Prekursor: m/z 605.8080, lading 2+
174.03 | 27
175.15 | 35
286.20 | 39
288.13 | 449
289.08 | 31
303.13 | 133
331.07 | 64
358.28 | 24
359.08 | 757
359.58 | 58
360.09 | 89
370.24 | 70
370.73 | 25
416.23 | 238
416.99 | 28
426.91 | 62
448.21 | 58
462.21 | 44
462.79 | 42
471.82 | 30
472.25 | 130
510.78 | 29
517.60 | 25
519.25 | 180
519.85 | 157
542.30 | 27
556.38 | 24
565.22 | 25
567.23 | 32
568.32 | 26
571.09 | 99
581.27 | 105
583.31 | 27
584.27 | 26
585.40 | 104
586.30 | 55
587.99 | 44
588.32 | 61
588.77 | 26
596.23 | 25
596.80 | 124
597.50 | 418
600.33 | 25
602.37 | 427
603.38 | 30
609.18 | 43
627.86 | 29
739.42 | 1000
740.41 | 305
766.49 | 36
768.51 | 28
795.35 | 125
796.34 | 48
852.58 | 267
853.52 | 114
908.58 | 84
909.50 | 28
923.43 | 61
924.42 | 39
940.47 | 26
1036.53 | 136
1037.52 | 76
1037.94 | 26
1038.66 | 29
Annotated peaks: [(174.03, "b1"), (175.15, "y1"), (286.20, "y2-NH3"), (288.13, "b2"), (303.13, "y2"), (331.07, "a3"), (359.08, "b3"), (370.24, "y5++"), (416.23, "y3"), (426.91, "y6++"), (472.25, "b4"), (519.25, "y8++ or b8++"), (581.27, "a5"), (585.40, "y4-NH3"), (596.80, "precursor-H2O++"), (602.37, "y4"), (603.38, "y4 13C"), (739.42, "y5"), (740.41, "y5 13C"), (795.35, "b6"), (796.34, "b6 13C"), (852.58, "y6"), (853.52, "y6 13C"), (908.58, "b7"), (909.50, "b7 13C"), (1036.53, "b8")]
Best candidate: (ac)-MNALHWLQR - 99%
Elemental formula: C54H83N17O13S
Matched intensity: 72%
Bonds covered: 8 of 8
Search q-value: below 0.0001
Source protein: Flavodoxin-like fold domain-containing protein (AB1Y20_009048, A0AB34K2Q6)
Protein positions: 1-9
Measured neutral mass: 1209.601 Da
Residues whose order the peaks leave open: none

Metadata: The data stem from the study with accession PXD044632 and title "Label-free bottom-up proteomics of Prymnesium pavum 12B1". Organism(s): Prymnesium parvum. Protease: trypsin. Instrument: Orbitrap Fusion, CID. The fragment scans are low resolution (about ±0.5 m/z).